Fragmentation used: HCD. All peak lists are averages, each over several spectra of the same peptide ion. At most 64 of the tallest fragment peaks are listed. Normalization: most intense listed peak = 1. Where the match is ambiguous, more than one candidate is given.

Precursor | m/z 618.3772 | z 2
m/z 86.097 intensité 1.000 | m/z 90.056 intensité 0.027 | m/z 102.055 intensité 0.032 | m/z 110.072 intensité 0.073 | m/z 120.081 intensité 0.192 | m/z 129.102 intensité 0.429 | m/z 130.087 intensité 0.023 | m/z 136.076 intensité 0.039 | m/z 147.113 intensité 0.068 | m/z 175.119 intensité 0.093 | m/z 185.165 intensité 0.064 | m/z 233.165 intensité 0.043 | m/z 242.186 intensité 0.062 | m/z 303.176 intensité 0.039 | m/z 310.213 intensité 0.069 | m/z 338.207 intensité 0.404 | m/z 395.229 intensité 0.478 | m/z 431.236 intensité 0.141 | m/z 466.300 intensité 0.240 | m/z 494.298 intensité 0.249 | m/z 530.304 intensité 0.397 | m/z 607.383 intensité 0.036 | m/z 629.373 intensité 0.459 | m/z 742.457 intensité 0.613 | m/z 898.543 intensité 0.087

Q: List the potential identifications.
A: Q(-17.03)LLGVLVVQQR, confident

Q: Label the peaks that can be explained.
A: 86.097 [imm L/I]; 175.119 [y1]; 303.176 [y2]; 310.213 [a3]; 338.207 [b3]; 395.229 [b4]; 431.236 [y3]; 466.300 [a5]; 494.298 [b5]; 530.304 [y4]; 607.383 [b6]; 629.373 [y5]; 742.457 [y6]; 898.543 [y8]

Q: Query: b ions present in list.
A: b3, b4, b5 and b6.

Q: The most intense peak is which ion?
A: m/z 86.097 is identified as imm L/I, representing the immonium ion of leucine or isoleucine.